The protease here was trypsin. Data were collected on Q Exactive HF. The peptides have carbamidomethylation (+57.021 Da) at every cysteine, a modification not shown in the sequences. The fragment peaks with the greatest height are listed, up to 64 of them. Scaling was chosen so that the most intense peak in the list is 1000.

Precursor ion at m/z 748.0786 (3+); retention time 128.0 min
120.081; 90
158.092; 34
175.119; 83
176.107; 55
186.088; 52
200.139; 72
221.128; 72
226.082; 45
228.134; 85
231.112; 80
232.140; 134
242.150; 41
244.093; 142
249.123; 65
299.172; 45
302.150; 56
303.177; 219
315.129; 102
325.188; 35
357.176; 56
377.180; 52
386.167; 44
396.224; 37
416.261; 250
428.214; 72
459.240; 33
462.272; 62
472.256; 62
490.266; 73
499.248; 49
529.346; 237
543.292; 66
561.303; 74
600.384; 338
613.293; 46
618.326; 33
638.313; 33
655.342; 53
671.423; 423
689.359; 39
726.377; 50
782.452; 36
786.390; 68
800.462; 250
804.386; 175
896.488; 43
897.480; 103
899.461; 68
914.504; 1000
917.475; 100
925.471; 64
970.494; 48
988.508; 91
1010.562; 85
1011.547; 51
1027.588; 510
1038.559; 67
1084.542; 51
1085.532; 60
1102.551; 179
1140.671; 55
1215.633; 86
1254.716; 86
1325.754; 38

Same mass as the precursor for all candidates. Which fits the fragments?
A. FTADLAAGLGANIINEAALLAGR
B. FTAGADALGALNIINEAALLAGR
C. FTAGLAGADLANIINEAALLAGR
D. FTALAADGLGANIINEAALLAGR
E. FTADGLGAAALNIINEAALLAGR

C, i.e. FTAGLAGADLANIINEAALLAGR. How many b and y ions match? 18 for A, 18 for B, 24 for C, 18 for D and 17 for E.

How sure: very high, 99%
Peaks accounted for: 120.081 -> imm. F; 158.092 -> y1-NH3; 175.119 -> y1; 186.088 -> internal-AN; 200.139 -> internal-NI-CO; 221.128 -> a2; 226.082 -> internal-NE-H2O; 228.134 -> internal-NI; 231.112 -> b2-H2O; 232.140 -> y2; 242.150 -> internal-AGL; 244.093 -> internal-NE; 249.123 -> b2; 299.172 -> internal-LAN; 302.150 -> b3-H2O; 303.177 -> y3; 315.129 -> internal-NEA; 357.176 -> internal-INE; 377.180 -> b4; 386.167 -> internal-NEAA; 416.261 -> y4; 428.214 -> internal-INEA; 462.272 -> a5; 472.256 -> b5-H2O; 490.266 -> b5; 529.346 -> y5; 543.292 -> b6-H2O; 561.303 -> b6; 600.384 -> y6; 618.326 -> b7; 671.423 -> y7; 689.359 -> b8; 782.452 -> y8-H2O; 800.462 -> y8; 804.386 -> b9; 896.488 -> y9-H2O; 897.480 -> y9-NH3; 899.461 -> b10-H2O; 914.504 -> y9; 917.475 -> b10; 970.494 -> b11-H2O; 988.508 -> b11; 1010.562 -> y10-NH3; 1027.588 -> y10; 1084.542 -> b12-H2O; 1085.532 -> b12-NH3; 1102.551 -> b12; 1140.671 -> y11; 1215.633 -> b13; 1254.716 -> y12; 1325.754 -> y13